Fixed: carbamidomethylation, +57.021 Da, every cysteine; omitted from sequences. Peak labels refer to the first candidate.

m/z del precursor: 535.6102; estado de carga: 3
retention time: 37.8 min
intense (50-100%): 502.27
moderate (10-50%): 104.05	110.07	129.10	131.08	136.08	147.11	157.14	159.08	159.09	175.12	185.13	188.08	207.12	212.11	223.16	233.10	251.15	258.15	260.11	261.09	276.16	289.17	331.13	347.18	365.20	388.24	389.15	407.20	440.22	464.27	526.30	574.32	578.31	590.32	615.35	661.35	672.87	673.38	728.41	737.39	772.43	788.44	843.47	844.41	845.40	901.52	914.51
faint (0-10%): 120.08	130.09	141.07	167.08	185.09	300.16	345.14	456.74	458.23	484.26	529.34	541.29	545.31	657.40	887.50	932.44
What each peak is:
  104.05 imm. M
  175.12 y1
  233.10 a2
  261.09 b2
  545.31 y4
  672.87 y11(2+)
  737.39 y12(2+)
  788.44 y6
  901.52 y7
Leading candidate: MESNEIIDKEQLR (0.99)
Precursor error: +13.2 ppm; Matched intensity: 19%; Protein match: Fatty acid-binding protein DegV (CKN69_04640, A0A7Z8D1B2); Protein positions: 1-13; Taxon: Carnobacterium divergens; Order taken from the database: S3-I6, D8-K9, E10-L12

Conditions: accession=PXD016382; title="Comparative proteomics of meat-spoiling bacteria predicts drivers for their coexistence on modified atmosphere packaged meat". Experimental condition: material: bacterial cells; medium: meat simulation medium; time: exponential growth phase. Peptides were generated by digestion with trypsin. Recorded with HCD fragmentation (instrument: Q Exactive HF-X).